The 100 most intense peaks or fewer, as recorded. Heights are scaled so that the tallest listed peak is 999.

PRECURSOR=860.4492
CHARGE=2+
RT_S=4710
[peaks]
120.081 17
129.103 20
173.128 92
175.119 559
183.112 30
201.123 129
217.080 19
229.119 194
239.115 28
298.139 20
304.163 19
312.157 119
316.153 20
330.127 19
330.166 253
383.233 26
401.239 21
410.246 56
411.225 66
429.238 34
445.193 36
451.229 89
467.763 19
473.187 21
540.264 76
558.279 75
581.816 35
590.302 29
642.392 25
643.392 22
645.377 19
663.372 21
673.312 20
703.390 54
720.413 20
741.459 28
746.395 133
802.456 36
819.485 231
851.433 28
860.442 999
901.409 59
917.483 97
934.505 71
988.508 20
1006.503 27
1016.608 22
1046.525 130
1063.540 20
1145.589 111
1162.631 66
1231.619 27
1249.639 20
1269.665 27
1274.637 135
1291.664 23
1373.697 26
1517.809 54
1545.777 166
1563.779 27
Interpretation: LDTVEVEDVLRFER - confident
Modifications: none; Molecular formula: C75H122N20O26; Precursor error: -0.0 ppm; Intensity explained: 67%; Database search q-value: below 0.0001; Measured neutral mass: 1718.884 Da
Peak annotations: 120.081 = immonium F | 175.119 = y1 | 201.123 = a2 | 217.080 = internal DT | 229.119 = b2 | 298.139 = internal DTV-H2O | 304.163 = y2 | 312.157 = b3-H2O | 316.153 = internal DTV | 330.166 = b3 | 401.239 = a4 | 411.225 = b4-H2O | 429.238 = b4 | 445.193 = internal DTVE | 451.229 = y3 | 467.763 = y7++ | 473.187 = internal EVED | 540.264 = b5-H2O | 558.279 = b5 | 581.816 = y9++ | 590.302 = y4-NH3 | 703.390 = y5-NH3 | 720.413 = y5 | 746.395 = y12++ | 802.456 = y6-NH3 | 819.485 = y6 | 851.433 = prec-H2O++ | 901.409 = b8 | 917.483 = y7-NH3 | 934.505 = y7 | 1046.525 = y8-NH3 | 1063.540 = y8 | 1145.589 = y9-NH3 | 1162.631 = y9 | 1269.665 = b11 | 1274.637 = y10-NH3 | 1291.664 = y10 | 1373.697 = y11-NH3 | 1545.777 = b13

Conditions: Derived from Microbacterium sp. enzyme=trypsin. Instrument: Q Exactive HF.